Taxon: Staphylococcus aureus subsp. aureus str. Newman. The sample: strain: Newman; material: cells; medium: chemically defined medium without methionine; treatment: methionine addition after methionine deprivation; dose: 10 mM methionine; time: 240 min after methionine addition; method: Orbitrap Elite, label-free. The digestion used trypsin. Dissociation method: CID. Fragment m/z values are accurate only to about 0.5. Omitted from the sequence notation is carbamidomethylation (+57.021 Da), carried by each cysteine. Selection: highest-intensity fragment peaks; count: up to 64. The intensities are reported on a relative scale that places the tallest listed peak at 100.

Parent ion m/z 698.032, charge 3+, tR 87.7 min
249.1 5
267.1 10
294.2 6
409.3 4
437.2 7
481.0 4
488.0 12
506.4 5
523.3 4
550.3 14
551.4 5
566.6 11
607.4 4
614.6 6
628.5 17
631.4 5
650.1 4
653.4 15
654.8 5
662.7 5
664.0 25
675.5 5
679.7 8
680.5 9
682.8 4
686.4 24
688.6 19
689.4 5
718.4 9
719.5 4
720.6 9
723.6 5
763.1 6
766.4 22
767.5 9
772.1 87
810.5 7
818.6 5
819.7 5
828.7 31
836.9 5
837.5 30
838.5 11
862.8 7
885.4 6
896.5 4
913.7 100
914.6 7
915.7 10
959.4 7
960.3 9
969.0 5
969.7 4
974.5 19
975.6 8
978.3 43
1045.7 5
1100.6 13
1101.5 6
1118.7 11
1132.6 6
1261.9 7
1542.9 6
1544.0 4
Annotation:
653.4	y5
766.4	y6 +L
837.5	y7 +A
974.5	y8 +H
488.0	y8++
1045.7	y9 +A
523.3	y9++
1132.6	y10 +S
631.4	y11++ +E
723.6	y13++ +AI
1542.9	y14 +P
772.1	y14++
828.7	y15++ +I
913.7	y17++ +GI
978.3	y18++ +E
267.1	b2 +HE
437.2	b4 +GI
550.3	b5 +I
718.4	b7 +PA
1118.7	b11
628.5	b12++ +H
664.0	b13++ +A
720.6	b14++ +L
763.1	y14-H2O++
969.0	y18-H2O++
249.1	b2-H2O
1100.6	b11-H2O
409.3	a4
551.4	b5 iso1
719.5	b7 iso1
767.5	y6 iso1
838.5	y7 iso1
975.6	y8 iso1
1101.5	b11-H2O iso1
1544.0	y14 iso1
Candidates, best first:
  HEGIIPAIESAHALSYVER - confident
Calculated monoisotopic mass: 2091.0749 Da
Intensity explained: 74%
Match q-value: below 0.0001
Protein: Tryptophan synthase beta chain (trpB, A6QGS4)
Position in protein: 348-366
Species: Staphylococcus aureus